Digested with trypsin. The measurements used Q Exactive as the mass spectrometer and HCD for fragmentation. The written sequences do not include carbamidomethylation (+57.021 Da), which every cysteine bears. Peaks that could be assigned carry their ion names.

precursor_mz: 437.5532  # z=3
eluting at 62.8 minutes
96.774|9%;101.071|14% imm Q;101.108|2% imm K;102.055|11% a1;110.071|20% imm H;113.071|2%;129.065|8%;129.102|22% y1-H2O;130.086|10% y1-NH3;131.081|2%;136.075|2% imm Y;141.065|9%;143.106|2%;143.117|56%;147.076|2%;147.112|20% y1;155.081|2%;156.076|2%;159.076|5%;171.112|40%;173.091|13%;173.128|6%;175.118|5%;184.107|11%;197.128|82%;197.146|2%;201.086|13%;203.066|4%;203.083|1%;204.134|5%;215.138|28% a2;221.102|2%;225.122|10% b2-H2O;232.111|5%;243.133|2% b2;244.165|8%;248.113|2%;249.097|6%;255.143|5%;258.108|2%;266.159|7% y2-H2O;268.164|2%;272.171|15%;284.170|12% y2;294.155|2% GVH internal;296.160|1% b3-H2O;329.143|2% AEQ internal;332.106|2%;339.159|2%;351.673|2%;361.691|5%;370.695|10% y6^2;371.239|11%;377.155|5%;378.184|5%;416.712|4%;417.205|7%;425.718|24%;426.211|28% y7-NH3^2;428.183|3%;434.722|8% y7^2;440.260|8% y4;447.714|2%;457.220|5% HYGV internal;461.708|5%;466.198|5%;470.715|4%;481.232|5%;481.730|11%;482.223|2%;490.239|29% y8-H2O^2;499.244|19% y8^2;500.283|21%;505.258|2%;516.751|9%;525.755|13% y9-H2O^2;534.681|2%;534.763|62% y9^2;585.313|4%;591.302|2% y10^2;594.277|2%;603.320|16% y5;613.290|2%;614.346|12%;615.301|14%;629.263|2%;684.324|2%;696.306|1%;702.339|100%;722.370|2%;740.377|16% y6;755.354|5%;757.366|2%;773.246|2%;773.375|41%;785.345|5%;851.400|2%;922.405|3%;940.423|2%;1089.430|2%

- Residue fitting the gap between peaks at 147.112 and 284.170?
  The two peaks differ by 137.058; this matches histidine (H), residue mass 137.059.

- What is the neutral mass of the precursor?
  It comes to 1309.638 Da, via (m/z − 1.00728) × 3.

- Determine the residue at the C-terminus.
  Residue: lysine (K).

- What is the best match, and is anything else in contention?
  * ELAEQHYGVHK (99%)